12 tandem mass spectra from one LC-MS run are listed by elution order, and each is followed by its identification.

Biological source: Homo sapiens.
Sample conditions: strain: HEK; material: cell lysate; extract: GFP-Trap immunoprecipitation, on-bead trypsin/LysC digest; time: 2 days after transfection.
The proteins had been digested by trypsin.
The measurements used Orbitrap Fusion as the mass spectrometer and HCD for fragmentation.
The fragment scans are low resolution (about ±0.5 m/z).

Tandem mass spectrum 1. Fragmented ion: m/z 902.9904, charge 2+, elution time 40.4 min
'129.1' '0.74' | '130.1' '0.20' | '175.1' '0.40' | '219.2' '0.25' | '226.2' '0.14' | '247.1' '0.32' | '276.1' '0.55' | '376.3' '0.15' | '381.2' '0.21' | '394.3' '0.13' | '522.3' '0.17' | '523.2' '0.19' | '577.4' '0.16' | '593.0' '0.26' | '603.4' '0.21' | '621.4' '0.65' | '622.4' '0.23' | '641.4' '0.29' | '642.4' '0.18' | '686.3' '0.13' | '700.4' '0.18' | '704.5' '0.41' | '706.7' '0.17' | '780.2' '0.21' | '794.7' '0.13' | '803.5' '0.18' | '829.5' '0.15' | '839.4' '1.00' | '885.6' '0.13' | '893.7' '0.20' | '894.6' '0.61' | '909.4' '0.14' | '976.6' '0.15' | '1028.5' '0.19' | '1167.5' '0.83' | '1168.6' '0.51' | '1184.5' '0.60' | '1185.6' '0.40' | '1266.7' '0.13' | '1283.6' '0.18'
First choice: FVFKVPEEERLQQR (0.99)
Peak assignments: y1 = 175.1; a2 = 219.2; b2 = 247.1; b3-H2O = 376.3; b3 = 394.3; b4 = 522.3; y9^2 = 593.0; b5-H2O = 603.4; b5 = 621.4; b5 M+1 = 622.4; y5 or b6-H2O = 700.4; y11^2 = 706.7; y12^2 = 780.2; b8 = 976.6; y9 = 1184.5; y9 M+1 = 1185.6; y10-NH3 = 1266.7; y10 = 1283.6

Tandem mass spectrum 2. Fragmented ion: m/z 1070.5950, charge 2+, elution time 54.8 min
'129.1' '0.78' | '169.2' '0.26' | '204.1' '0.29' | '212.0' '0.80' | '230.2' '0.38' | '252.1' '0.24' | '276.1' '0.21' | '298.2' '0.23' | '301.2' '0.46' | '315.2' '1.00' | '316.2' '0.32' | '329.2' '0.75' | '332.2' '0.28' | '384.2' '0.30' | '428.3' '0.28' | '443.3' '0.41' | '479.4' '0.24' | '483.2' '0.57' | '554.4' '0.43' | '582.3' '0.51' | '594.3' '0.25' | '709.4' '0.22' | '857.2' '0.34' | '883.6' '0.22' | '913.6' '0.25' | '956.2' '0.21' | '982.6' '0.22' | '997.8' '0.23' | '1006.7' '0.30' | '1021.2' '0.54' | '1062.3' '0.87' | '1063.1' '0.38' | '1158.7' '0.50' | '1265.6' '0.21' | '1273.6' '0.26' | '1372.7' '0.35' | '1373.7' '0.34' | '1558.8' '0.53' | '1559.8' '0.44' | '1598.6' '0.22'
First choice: VPTANVSVVDLTCRLEKPAK (0.90)
Peak assignments: y1-H2O = 129.1; a2 = 169.2; b3 = 298.2; y3 = 315.2; y4 = 443.3; b5 = 483.2; a6 or y5-H2O = 554.4; b6 = 582.3; b10 = 982.6; b19^2 = 997.8; y19^2 = 1021.2; y10 = 1158.7; y11 = 1273.6; y12 = 1372.7; y12 M+1 = 1373.7; y14 = 1558.8; y14 M+1 = 1559.8

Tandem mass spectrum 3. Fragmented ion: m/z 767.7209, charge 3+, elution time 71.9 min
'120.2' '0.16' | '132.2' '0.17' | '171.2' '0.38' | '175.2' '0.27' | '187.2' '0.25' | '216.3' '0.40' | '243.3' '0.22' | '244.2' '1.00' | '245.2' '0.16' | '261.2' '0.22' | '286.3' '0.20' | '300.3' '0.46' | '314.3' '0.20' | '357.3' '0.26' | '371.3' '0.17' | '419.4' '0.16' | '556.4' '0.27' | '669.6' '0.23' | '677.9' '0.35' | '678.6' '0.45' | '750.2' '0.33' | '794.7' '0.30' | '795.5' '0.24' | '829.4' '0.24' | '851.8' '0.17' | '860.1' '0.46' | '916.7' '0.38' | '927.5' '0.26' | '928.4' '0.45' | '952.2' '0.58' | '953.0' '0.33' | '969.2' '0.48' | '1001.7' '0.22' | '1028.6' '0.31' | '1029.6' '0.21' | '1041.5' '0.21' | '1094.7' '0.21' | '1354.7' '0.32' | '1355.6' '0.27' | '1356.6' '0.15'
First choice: LGEVALLQGNHQIVEMCYQR (0.90)
Peak assignments: b2 = 171.2; y1 = 175.2; y2-NH3 = 286.3; b3 = 300.3; a4 = 371.3; b13-H2O^2 or b7-H2O = 678.6; y6 = 829.4; y14^2 = 860.1; y15^2 = 916.7; y7 = 928.4; y16^2 = 952.2; y17^2 = 1001.7; y8 = 1041.5; y19^2 = 1094.7

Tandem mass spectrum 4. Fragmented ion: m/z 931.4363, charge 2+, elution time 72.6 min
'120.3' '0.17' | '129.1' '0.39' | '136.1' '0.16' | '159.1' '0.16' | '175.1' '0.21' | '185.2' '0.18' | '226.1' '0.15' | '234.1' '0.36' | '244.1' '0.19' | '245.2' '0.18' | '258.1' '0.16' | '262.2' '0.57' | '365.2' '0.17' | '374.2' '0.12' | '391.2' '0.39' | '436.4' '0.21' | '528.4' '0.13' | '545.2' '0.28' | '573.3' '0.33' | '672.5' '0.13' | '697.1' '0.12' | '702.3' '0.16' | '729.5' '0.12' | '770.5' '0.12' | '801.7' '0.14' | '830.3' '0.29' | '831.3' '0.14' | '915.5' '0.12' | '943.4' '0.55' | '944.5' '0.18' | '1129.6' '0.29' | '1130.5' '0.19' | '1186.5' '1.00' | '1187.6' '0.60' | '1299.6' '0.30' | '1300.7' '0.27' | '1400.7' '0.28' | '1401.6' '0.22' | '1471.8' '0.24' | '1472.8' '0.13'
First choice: NFEATLGWLQEHACSR (0.90)
Peak assignments: imm(F) = 120.3; imm(W) = 159.1; y1 = 175.1; a2 = 234.1; b2-H2O or y2-H2O = 244.1; y2 or b2 = 262.2; y3 = 365.2; b3-NH3 = 374.2; b3 = 391.2; y4 = 436.4; b5-H2O = 545.2; y5 = 573.3; y6 = 702.3; y7 = 830.3; y7 M+1 = 831.3; y8 = 943.4; y8 M+1 = 944.5; y9 = 1129.6; y9 M+1 = 1130.5; y10 = 1186.5; y10 M+1 = 1187.6; y11 = 1299.6; y11 M+1 = 1300.7; y12 = 1400.7; y12 M+1 = 1401.6; y13 = 1471.8; y13 M+1 = 1472.8

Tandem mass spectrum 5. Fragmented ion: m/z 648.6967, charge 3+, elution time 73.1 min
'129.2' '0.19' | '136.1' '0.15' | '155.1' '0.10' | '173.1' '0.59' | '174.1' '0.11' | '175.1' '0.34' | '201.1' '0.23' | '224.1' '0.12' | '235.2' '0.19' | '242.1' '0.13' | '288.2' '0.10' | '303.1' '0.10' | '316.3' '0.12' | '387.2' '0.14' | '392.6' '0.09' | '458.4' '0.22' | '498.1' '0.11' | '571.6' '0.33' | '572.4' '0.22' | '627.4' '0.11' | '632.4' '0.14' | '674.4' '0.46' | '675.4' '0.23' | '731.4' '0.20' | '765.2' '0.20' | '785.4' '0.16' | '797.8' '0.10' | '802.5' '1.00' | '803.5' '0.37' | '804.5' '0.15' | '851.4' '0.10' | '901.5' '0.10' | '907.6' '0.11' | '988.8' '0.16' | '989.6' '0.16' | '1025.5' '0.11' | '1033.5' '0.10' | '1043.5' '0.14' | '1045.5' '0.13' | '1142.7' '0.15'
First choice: KFNEIVAPGSVQCLAVLR (0.90)
Peak assignments: y1 = 175.1; y2 = 288.2; y3 = 387.2; y4 = 458.4; b5 = 632.4; y6 = 674.4; y6 M+1 = 675.4; b6 = 731.4; b7-NH3 or y7-NH3 = 785.4; y7 or b7 = 802.5; y8 = 901.5; b10-H2O = 1025.5; b10 = 1043.5; y10 = 1045.5; y11 or b11 = 1142.7

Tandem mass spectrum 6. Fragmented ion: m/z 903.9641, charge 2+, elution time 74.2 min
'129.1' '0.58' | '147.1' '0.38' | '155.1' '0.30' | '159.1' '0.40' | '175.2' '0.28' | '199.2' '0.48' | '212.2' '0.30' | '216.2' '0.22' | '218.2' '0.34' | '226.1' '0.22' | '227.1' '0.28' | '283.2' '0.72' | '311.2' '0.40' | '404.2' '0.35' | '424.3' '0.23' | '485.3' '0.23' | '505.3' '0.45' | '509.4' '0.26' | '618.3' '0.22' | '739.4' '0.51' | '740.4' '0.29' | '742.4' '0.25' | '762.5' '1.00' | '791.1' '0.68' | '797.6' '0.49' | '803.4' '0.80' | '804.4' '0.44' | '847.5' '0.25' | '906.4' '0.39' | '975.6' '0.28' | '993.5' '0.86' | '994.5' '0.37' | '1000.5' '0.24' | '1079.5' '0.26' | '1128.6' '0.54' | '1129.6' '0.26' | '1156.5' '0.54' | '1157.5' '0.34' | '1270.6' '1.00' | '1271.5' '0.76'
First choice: LLGPGVNYSGCQITWAK (0.90)
Peak assignments: y1-H2O = 129.1; y1 = 147.1; imm(W) = 159.1; a2 = 199.2; y2 = 218.2; b2 = 227.1; y3 = 404.2; y4 = 505.3; a6 = 509.4; y5 = 618.3; y14^2 = 762.5; y15^2 = 791.1; y16^2 = 847.5; y8 = 906.4; y9 = 993.5; y9 M+1 = 994.5; y10 = 1156.5; y10 M+1 = 1157.5; y11 = 1270.6; y11 M+1 = 1271.5

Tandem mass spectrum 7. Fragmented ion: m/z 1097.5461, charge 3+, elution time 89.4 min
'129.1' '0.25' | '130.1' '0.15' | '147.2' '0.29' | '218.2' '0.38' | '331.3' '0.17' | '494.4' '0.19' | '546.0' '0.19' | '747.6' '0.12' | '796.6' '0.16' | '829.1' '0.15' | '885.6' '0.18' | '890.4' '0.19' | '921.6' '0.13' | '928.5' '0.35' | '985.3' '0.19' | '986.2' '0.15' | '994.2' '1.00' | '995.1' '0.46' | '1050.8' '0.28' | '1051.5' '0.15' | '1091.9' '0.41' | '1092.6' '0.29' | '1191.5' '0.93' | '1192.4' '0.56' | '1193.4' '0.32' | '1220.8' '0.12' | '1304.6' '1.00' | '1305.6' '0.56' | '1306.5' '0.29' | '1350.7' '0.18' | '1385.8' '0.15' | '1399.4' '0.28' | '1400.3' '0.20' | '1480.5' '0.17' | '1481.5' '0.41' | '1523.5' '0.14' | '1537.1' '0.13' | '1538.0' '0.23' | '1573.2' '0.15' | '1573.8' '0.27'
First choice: RWMEACLGEDLPPTTELEEGLRNGVYLAK (0.90)
Peak assignments: a1 or y1-H2O = 129.1; y1 = 147.2; y2 = 218.2; y3 = 331.3; y4 = 494.4; y10^2 = 546.0; b7 = 890.4; y18^2 = 994.2; y19^2 = 1050.8; prec-H2O^3 = 1091.9; b10 = 1191.5; b10 M+1 = 1192.4; b11 = 1304.6; b11 M+1 = 1305.6; b25^2 = 1399.4; b26^2 = 1480.5; b27^2 = 1537.1; b28^2 = 1573.2

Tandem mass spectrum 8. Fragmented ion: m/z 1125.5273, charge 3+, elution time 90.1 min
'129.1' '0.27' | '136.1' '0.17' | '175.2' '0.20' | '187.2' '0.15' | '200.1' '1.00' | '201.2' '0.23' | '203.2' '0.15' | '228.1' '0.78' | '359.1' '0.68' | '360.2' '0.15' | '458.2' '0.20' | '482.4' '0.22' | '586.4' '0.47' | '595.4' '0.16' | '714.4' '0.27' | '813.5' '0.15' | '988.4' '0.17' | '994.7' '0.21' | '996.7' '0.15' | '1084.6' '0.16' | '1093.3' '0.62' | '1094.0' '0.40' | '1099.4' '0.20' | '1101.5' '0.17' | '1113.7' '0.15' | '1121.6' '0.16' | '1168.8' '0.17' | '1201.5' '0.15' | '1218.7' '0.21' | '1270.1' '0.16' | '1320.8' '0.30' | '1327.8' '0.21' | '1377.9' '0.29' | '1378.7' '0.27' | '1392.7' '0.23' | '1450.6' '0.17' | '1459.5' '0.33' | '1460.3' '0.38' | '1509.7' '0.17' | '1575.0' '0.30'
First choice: NIMVYNCTTGSTNPFHWGEVEYHVISTFK (0.90)
Peak assignments: y1-H2O = 129.1; imm(Y) = 136.1; a2 = 200.1; b2 = 228.1; b3 = 359.1; b3 M+1 = 360.2; b4 = 458.2; y4 = 482.4; y5 = 595.4; y7-H2O or b15-H2O^2 = 813.5; y16^2 = 988.4; y21^2 = 1218.7; y23^2 = 1320.8; y24^2 = 1377.9; y25-NH3^2 or y25-H2O^2 = 1450.6; y25^2 = 1459.5

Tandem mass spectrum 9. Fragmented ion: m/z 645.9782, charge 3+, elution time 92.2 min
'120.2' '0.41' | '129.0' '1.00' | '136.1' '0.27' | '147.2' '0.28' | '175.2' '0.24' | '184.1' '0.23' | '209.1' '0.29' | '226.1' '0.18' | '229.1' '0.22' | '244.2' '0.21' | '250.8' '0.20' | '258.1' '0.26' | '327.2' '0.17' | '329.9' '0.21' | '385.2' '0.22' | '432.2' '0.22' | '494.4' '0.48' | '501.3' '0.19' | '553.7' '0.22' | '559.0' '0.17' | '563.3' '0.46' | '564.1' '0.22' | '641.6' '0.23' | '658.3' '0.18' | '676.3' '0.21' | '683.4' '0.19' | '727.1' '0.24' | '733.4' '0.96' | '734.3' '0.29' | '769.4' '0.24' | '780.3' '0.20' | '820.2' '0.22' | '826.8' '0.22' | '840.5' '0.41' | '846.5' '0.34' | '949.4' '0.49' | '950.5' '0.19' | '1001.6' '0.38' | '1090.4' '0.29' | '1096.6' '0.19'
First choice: HEINFQAFCLGLMQER (0.90)
Peak assignments: imm(F) = 120.2; y1 = 175.2; b6^2 = 385.2; y3 = 432.2; b8^2 or b4 = 494.4; y4 = 563.3; y4 M+1 = 564.1; b5 = 641.6; y5-H2O = 658.3; y5 = 676.3; y6 = 733.4; y6 M+1 = 734.3; b6 = 769.4; b7 = 840.5; y7 = 846.5; y8 = 949.4; y8 M+1 = 950.5; b9 = 1090.4; y9 = 1096.6

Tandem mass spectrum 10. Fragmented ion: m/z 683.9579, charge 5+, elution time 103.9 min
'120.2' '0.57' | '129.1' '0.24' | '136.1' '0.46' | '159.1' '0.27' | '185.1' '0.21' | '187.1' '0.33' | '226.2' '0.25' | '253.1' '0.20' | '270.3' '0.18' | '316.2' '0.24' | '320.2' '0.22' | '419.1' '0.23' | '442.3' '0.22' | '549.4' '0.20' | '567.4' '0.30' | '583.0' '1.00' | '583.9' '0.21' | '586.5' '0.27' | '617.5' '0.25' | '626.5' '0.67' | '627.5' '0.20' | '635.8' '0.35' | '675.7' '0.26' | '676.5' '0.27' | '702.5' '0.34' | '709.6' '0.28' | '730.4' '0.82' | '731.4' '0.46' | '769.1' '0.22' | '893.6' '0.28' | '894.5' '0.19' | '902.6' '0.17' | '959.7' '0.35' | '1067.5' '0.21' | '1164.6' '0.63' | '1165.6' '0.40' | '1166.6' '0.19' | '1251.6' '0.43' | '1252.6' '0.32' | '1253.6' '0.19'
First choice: LRPLSYPQTDVFLVCFSVVSPSSFENVKEK (0.90)
Peak assignments: imm(F) = 120.2; y1-H2O = 129.1; imm(Y) = 136.1; b2-NH3 = 253.1; b2 = 270.3; b5-H2O = 549.4; b5 = 567.4; y10^2 = 583.0; b10^2 = 586.5; y5 = 617.5; y11^2 = 626.5; b11^2 = 635.8; a6 = 702.5; b12^2 = 709.6; b6 = 730.4; b6 M+1 = 731.4; y14^2 = 769.1; y7 = 893.6; y7 M+1 = 894.5; y9 = 1067.5; y10 = 1164.6; y10 M+1 = 1165.6; y11 = 1251.6; y11 M+1 = 1252.6

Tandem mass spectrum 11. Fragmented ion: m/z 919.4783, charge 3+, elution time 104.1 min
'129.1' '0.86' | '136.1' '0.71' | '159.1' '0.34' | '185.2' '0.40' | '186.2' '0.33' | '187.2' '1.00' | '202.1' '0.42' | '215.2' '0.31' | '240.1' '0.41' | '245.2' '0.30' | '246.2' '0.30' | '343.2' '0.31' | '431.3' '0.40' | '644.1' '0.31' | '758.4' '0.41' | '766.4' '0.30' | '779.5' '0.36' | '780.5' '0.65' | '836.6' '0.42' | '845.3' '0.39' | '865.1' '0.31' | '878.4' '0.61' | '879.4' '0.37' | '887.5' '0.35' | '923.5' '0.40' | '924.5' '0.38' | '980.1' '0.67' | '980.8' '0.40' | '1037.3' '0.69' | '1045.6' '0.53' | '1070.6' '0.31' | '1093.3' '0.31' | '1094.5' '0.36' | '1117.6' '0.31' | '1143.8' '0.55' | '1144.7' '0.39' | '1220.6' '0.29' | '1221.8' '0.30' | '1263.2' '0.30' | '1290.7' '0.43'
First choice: TIQQTLILANILEACEHMTSDQRK (0.90)
Peak assignments: y1-H2O = 129.1; a2 = 187.2; b2 = 215.2; b3 = 343.2; y3 = 431.3; b7-H2O = 780.5; b16^2 = 878.4; y16^2 = 923.5; y17^2 = 980.1; y19^2 = 1093.3; y20^2 = 1143.8

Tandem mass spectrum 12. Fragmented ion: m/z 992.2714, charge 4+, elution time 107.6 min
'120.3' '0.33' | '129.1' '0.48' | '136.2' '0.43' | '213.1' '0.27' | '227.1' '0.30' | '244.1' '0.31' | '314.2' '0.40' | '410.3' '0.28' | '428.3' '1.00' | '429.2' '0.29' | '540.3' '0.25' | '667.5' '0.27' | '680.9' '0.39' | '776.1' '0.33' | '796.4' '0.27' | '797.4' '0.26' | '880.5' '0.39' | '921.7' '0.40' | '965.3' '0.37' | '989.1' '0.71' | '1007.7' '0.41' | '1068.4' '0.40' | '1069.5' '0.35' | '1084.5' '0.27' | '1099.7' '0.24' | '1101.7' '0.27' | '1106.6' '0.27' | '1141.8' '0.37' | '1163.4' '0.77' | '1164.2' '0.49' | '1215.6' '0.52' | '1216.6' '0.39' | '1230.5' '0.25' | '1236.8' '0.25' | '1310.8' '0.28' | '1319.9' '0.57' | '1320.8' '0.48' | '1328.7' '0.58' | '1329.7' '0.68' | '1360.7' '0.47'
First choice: KVLYGYWSAFIPDTPELGSPQSVSLMTLTLKDPSPK (0.90)
Peak assignments: y1-H2O = 129.1; imm(Y) = 136.2; y2-NH3 = 227.1; y2 = 244.1; y3-NH3 = 314.2; y4-H2O = 410.3; y4 = 428.3; y4 M+1 = 429.2; y22^3 = 776.1; y25^3 = 880.5; y17^2 = 921.7; y18^2 = 965.3; b9 = 1068.4; y10 = 1099.7; y22^2 = 1163.4; b10 = 1215.6; b10 M+1 = 1216.6; y11 = 1230.5; y25-H2O^2 = 1310.8; y25^2 = 1319.9; b11 = 1328.7